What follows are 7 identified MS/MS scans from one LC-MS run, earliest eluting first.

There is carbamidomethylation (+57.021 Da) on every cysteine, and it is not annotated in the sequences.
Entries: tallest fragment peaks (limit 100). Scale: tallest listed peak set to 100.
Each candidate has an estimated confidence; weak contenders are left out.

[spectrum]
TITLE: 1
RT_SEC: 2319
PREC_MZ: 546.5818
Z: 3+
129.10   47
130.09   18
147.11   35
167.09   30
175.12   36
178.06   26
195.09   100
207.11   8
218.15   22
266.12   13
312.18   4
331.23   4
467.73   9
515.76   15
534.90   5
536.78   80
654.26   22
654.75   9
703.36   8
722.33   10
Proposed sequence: GHADMGATGHEQDIAK
Est. probability: 90%
PTMs: none
Formula: C66H104N22O25S
Theoretical neutral mass: 1636.7264 Da
Bonds covered: 6 of 15
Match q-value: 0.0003
Measured neutral mass: 1636.724 Da
Peaks accounted for:
y_1-18: 129.10
y_1-17: 130.09
y_1: 147.11
a_2: 167.09
b_2: 195.09
y_2: 218.15
b_3: 266.12
y_3: 331.23
b_13^2: 654.26
y_6: 703.36
y_14^2: 722.33

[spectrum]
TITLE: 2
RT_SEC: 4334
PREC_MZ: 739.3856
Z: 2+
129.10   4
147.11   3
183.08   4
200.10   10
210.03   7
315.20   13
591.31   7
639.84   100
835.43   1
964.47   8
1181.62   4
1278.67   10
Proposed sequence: AQPPGQGDLVAEPAK
Est. probability: 90%
PTMs: none
Formula: C64H104N18O22
Theoretical neutral mass: 1476.7573 Da
Bonds covered: 4 of 14
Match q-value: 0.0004
Measured neutral mass: 1476.757 Da
Peaks accounted for:
y_1-18: 129.10
y_1: 147.11
b_2-17: 183.08
b_2: 200.10
y_3: 315.20
y_12^2: 591.31
y_13^2: 639.84
y_12: 1181.62
y_13: 1278.67

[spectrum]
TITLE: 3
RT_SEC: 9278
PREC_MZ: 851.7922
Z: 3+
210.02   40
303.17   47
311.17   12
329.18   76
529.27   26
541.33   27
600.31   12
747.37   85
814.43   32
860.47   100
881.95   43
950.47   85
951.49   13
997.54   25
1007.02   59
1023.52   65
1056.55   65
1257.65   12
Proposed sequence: LSQIVIHFKETPHYIFAPEQR
Est. probability: 99%
PTMs: none
Formula: C120H181N31O31
Theoretical neutral mass: 2552.3540 Da
Bonds covered: 12 of 20
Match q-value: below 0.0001
Measured neutral mass: 2552.355 Da
Peaks accounted for:
y_2: 303.17
b_3-18: 311.17
b_3: 329.18
y_4: 529.27
b_5: 541.33
y_5: 600.31
y_6: 747.37
y_7: 860.47
y_14^2: 881.95
y_15^2: 950.47
y_16^2: 1007.02
y_8: 1023.52
y_17^2: 1056.55
y_10: 1257.65

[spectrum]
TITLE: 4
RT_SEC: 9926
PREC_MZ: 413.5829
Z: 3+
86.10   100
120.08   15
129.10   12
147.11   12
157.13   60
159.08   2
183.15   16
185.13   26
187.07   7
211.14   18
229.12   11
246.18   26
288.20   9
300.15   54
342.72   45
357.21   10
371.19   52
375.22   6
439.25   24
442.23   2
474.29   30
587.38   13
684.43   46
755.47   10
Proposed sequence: ALDAIAPLVEVK
Est. probability: 99%
PTMs: none
Formula: C57H99N13O17
Theoretical neutral mass: 1237.7282 Da
Bonds covered: 10 of 11
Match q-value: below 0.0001
Measured neutral mass: 1237.727 Da
Peaks accounted for:
imm. L/I: 86.10
y_1-18: 129.10
y_1: 147.11
a_2: 157.13
int DA-28: 159.08
int PL-28: 183.15
b_2: 185.13
int DA: 187.07
int PL: 211.14
int LD: 229.12
y_2: 246.18
b_3: 300.15
y_6^2: 342.72
y_3-18: 357.21
b_4: 371.19
y_3: 375.22
int PLVE: 439.25
y_4: 474.29
y_5: 587.38
y_6: 684.43
y_7: 755.47

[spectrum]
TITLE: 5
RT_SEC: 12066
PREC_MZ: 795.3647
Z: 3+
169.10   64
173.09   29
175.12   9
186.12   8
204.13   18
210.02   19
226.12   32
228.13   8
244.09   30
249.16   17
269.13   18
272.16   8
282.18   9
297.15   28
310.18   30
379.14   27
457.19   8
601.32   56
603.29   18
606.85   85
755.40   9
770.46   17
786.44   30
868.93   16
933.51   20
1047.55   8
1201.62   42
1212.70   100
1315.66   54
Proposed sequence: AFCPQACYAGGPGNFSYLLYK
Est. probability: 90%
PTMs: only the fixed ones
Formula: C110H154N26O30S2
Theoretical neutral mass: 2383.0766 Da
Bonds covered: 7 of 20
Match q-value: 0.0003
Measured neutral mass: 2383.072 Da
Peaks accounted for:
int PGN: 269.13
int PQA: 297.15
y_2: 310.18
b_3: 379.14
int CPQA: 457.19
y_10^2: 601.32
y_6: 786.44
y_7: 933.51
y_8: 1047.55
y_10: 1201.62
y_12: 1315.66

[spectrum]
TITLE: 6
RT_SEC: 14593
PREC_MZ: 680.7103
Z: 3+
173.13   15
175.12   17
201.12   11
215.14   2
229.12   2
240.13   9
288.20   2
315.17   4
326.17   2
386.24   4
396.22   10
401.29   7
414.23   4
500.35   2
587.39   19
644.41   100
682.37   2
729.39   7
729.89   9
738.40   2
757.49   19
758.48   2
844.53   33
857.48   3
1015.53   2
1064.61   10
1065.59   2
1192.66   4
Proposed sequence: GSLGVLSSFGAGYSIGSVILR
Est. probability: 99%
PTMs: none
Formula: C92H150N24O28
Theoretical neutral mass: 2039.1051 Da
Bonds covered: 12 of 20
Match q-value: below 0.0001
Measured neutral mass: 2039.109 Da
Peaks accounted for:
int SL-28: 173.13
y_1: 175.12
int SL: 201.12
b_3-18: 240.13
y_2: 288.20
b_4: 315.17
a_5: 386.24
b_5-18: 396.22
y_3: 401.29
b_5: 414.23
y_4: 500.35
y_5: 587.39
y_6: 644.41
y_7: 757.49
y_8: 844.53
b_12-18: 1015.53
y_10: 1064.61
y_12: 1192.66

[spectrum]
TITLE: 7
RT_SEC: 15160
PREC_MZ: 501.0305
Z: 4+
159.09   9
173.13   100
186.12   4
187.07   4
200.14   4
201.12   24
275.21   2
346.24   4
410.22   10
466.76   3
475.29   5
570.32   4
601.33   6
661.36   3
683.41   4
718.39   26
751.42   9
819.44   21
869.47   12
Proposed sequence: SLADIGKALAELTGWEAKK
Est. probability: 99%
PTMs: none
Formula: C90H149N23O28
Theoretical neutral mass: 2000.0942 Da
Bonds covered: 9 of 18
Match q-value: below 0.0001
Measured neutral mass: 2000.093 Da
Peaks accounted for:
imm. W: 159.09
a_2: 173.13
int GK: 186.12
int AD: 187.07
int KA: 200.14
b_2: 201.12
y_2: 275.21
y_3: 346.24
y_7^2: 410.22
y_8^2: 466.76
y_4: 475.29
y_5: 661.36
y_6: 718.39
y_14^2: 751.42
y_7: 819.44

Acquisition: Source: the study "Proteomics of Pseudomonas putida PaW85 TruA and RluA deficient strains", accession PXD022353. The sample was sourced from Pseudomonas putida KT2440. Experimental condition: strain: PaW85 (KT2440 isogenic); material: whole cells; genotype: rluA deletion; medium: M9 glucose + casamino acids; time: mid-log phase. The digesting enzyme was trypsin. The instrument in this experiment was LTQ Orbitrap XL.